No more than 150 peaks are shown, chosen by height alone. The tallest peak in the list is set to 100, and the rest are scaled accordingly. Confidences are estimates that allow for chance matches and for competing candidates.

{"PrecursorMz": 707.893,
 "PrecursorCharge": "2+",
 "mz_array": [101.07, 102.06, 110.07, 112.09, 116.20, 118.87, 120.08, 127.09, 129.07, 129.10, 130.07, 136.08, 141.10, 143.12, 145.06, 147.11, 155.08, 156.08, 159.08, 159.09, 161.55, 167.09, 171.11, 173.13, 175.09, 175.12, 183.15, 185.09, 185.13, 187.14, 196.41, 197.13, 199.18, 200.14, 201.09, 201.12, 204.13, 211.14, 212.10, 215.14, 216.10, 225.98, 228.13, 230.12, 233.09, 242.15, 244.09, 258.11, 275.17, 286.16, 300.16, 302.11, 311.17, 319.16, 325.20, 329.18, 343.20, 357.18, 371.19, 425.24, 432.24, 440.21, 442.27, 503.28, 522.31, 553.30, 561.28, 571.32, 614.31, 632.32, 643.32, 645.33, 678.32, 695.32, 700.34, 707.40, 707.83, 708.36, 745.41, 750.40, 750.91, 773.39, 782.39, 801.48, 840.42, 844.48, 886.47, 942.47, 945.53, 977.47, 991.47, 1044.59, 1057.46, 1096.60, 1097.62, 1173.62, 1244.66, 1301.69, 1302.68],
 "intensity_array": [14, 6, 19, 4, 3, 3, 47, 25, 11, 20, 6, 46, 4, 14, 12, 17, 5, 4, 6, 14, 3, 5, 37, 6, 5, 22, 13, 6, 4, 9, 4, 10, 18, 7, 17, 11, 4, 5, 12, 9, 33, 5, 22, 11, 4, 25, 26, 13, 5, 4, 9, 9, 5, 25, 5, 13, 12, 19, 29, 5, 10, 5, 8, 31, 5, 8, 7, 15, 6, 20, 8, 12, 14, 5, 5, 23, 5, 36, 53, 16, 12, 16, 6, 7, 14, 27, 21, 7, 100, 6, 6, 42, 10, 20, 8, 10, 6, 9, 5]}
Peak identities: 147.11: y1 +K; 319.16: y2 +D(+57.02); 432.24: y3 +L; 503.28: y4 +A; 632.32: y5 +E; 745.41: y6 +L; 844.48: y7 +V; 945.53: y8 +T; 1044.59: y9 +V; 1173.62: y10 +E; 1244.66: y11 +A; 1301.69: y12 +G; 171.11: b2 +LG; 242.15: b3 +A; 371.19: b4 +E; 129.10: y1-H2O; 614.31: y5-H2O; 553.30: b6-H2O; 143.12: a2; 343.20: a4; 258.11: internal-GAE; 300.16: internal-AEV; 357.18: internal-ALD(+57.02); 102.06: imm E
Rank 1: LGAEVTVLEALD(+57.02)K, 75%

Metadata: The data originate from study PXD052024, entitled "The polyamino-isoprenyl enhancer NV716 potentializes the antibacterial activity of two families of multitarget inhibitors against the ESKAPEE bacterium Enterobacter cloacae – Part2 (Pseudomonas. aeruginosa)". Derived from Pseudomonas aeruginosa BWHPSA046. Target proteins of the cyclophostin/cyclipostin analog inhibitor probe CyC32yne were captured from a total lysate of Pseudomonas aeruginosa PAO1 by click-chemistry activity-based protein profiling. Probe-treated lysate was compared with a DMSO control lysate by label-free proteomics. The sample: strain: PAO1; material: total cell lysate; extract: streptavidin enrichment of desthiobiotin-clicked proteins. Proteolysis: trypsin. Acquisition was done on Q Exactive Plus. The peak lists were processed by MaxQuant, which moves fragments of known charge to their 1+ m/z.